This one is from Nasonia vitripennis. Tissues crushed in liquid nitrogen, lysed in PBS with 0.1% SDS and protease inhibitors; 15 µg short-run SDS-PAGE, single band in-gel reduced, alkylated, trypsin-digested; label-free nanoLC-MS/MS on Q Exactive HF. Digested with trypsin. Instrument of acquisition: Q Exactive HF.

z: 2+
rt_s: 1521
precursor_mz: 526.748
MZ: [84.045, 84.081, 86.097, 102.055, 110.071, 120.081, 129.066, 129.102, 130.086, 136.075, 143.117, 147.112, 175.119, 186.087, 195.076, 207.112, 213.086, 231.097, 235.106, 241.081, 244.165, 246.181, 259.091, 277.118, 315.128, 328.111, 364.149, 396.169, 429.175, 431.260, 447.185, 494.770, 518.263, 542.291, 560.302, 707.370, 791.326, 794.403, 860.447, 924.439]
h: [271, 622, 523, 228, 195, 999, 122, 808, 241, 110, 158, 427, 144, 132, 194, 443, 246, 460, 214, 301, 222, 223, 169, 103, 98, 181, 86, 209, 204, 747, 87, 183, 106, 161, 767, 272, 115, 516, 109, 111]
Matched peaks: y1 147.112, y2 246.181, y4 431.260, y5 560.302, y6 707.370, y7 794.403, b2 259.091, y1-H2O 129.102, y1-NH3 130.086, y5-H2O 542.291, b2-H2O 241.081, b3-H2O 328.111, a1 102.055, a2 231.097, internal GQ 186.087, internal SF-CO 207.112, internal SF 235.106, internal FE 277.118, internal EGQ 315.128, internal ESF 364.149, immonium E-H2O 84.045, immonium K-NH3 84.081, immonium F 120.081
Interpretation: EESFEGQVK
Match confidence: almost certain
Backbone bonds with an ion: 6 of 8; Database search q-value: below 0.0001; Order not fixed by the main ion series: G6-Q7